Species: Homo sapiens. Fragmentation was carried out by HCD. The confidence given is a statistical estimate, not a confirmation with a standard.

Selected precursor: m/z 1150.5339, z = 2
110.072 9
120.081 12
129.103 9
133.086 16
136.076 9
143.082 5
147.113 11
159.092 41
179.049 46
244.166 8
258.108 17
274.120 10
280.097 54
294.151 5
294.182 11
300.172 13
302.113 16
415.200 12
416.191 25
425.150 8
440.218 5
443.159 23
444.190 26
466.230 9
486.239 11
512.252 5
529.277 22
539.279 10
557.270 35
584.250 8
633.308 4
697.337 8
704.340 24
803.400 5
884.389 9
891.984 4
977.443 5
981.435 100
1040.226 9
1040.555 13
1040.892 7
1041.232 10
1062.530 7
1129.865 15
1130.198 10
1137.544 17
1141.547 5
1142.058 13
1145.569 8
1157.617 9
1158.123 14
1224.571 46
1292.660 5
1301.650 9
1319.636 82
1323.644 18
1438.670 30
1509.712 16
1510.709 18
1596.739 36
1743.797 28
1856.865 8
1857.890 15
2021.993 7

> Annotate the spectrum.
120.081 imm F
136.076 imm Y
143.082 b2
159.092 imm W
179.049 y1
258.108 b3
274.120 internal DW-CO
280.097 y2
300.172 internal WL
302.113 internal DW
415.200 internal DWL
416.191 a4
425.150 y3-H2O
440.218 internal PPGST
443.159 y3
444.190 b4
529.277 a5
539.279 internal PPGSTV
557.270 b5
704.340 b6
884.389 y8
977.443 b9
981.435 y9
1137.544 y10
1141.547 precursor-H2O 2+
1224.571 y11
1301.650 b12-H2O
1319.636 b12
1323.644 y12
1438.670 y13
1509.712 y14
1510.709 y14 isotope
1596.739 y15
1743.797 y16
1856.865 y17
1857.890 b18

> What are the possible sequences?
AADWLFSADVSRPPGSTVYTC[Carbamidomethyl]
Probability: 0.99

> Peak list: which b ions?
b2, b3, b4, b5, b6, b9, b12 and b18.